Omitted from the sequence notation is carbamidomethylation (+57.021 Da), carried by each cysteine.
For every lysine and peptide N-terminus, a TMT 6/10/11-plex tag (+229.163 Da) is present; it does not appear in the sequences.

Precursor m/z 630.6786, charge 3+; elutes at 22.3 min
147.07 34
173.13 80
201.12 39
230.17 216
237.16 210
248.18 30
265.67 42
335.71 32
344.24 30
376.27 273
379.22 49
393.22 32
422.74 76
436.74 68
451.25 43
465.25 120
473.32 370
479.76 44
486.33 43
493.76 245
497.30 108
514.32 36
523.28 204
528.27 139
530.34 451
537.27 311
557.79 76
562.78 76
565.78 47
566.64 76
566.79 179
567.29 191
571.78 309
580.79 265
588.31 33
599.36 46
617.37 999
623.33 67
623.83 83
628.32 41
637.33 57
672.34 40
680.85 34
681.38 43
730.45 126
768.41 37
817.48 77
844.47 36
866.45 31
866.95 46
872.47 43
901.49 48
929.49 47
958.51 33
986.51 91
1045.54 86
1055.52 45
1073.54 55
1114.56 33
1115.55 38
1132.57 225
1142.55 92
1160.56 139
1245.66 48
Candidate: RGAPSSSGGSSISGPK, high
Modifications: only the fixed ones
Explained intensity: 79%
Bonds covered: 11 of 15
Neutral mass: 1889.014 Da
Peaks accounted for:
m/z 173.13: SI-28 internal
m/z 201.12: SI internal
m/z 230.17: tag ion
m/z 237.16: y2^2
m/z 265.67: y3^2
m/z 376.27: y1
m/z 393.22: b6^2
m/z 436.74: b7^2
m/z 465.25: b8^2
m/z 473.32: y2
m/z 486.33: a3
m/z 493.76: b9^2
m/z 497.30: b3-17
m/z 514.32: b3
m/z 528.27: b10-18^2
m/z 530.34: y3
m/z 537.27: b10^2
m/z 571.78: b11-18^2
m/z 580.79: b11^2
m/z 599.36: y4-18
m/z 617.37: y4
m/z 628.32: b12-18^2
m/z 637.33: b12^2
m/z 672.34: b13-17^2
m/z 680.85: b13^2
m/z 681.38: b5-17
m/z 730.45: y5
m/z 768.41: b6-17
m/z 817.48: y6
m/z 844.47: a7
m/z 872.47: b7
m/z 901.49: a8
m/z 929.49: b8
m/z 958.51: a9
m/z 986.51: b9
m/z 1045.54: a10
m/z 1055.52: b10-18
m/z 1073.54: b10
m/z 1132.57: a11
m/z 1142.55: b11-18
m/z 1160.56: b11

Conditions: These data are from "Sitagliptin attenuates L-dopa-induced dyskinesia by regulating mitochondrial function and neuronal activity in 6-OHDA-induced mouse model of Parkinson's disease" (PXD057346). organism=Mus musculus. Conditions of this sample: run type: fraction series; material: striatum; mixed conditions: vehicle + L-dopa and sitagliptin + L-dopa; fraction: fraction 01. Proteins were proteolysed with trypsin. Note that the data were acquired on Orbitrap Exploris 240 with HCD fragmentation.